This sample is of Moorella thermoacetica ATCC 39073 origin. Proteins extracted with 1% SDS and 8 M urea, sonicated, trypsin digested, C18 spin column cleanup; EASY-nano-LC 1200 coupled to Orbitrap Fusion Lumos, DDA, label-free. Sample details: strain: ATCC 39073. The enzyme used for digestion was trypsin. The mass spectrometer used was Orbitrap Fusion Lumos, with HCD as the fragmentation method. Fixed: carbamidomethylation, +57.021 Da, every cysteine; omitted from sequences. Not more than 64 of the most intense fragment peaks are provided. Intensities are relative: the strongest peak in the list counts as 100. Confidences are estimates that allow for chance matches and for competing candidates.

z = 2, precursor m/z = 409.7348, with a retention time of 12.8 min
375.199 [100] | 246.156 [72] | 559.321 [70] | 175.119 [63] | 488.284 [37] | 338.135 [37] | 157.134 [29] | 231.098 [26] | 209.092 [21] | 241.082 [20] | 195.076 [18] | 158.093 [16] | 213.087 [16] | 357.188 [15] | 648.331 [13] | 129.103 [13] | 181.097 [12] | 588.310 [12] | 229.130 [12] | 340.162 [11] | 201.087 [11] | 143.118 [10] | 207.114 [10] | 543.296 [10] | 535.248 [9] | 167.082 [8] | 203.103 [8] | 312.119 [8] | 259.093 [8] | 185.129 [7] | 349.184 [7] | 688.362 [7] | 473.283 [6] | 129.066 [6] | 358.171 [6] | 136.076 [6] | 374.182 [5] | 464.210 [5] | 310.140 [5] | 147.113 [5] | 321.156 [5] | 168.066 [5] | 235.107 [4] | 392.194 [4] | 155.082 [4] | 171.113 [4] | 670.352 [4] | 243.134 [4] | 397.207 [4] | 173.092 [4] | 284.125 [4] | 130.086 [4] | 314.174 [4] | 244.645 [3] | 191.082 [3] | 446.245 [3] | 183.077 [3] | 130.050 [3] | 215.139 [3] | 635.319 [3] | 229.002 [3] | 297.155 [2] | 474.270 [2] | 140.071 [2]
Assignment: KFPPAMK (0.75)
Precursor neutral mass: 817.455 Da
Identified fragments: 129.103 is y(1)-H2O, 130.086 is y(1)-NH3, 147.113 is y(1), 349.184 is y(3), 446.245 is y(4), 543.296 is y(5)